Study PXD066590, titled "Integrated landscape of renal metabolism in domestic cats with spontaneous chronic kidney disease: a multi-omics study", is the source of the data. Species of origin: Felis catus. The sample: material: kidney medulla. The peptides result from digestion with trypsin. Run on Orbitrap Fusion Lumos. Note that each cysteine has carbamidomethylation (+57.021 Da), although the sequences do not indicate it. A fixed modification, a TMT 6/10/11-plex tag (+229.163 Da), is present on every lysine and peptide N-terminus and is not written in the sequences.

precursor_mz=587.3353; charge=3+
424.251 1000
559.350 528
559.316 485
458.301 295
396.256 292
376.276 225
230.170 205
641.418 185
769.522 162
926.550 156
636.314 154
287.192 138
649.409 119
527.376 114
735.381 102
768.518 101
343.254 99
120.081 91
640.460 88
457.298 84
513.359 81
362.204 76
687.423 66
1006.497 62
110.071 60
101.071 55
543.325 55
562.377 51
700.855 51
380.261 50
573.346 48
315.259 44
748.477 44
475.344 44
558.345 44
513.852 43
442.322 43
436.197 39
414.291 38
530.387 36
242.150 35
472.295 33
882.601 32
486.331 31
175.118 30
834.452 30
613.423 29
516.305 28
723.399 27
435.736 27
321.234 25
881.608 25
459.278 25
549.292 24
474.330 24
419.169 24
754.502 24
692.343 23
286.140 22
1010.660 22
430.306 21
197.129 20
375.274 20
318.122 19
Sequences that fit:
- IVAQIGDVVSLTCR (0.99)
Elemental formula: C73[13C]4H135N20[15N]O23S
Backbone bonds with an ion: 10 of 13
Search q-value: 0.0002
Peaks accounted for: 175.118: y1 | 436.197: y3 | 636.314: y5 | 735.381: y6 | 834.452: y7 | 1006.497: y9 | 343.254: b1 | 442.322: b2 | 513.359: b3 | 641.418: b4 | 754.502: b5 | 926.550: b7 | 318.122: y2-17 | 419.169: y3-17 | 315.259: a1 | 613.423: a4 | 101.071: immonium Q | 230.170: cleaved tag
Likely interfering peptide: LALIQLQVSSVK (3+, m/z 586.38): 376.276: y1 | 414.291: b2 | 475.344: y2 | 527.376: b3 | 562.377: y3 | 640.460: b4 | 649.409: y4 | 748.477: y5 | 768.518: b5 | 881.608: b6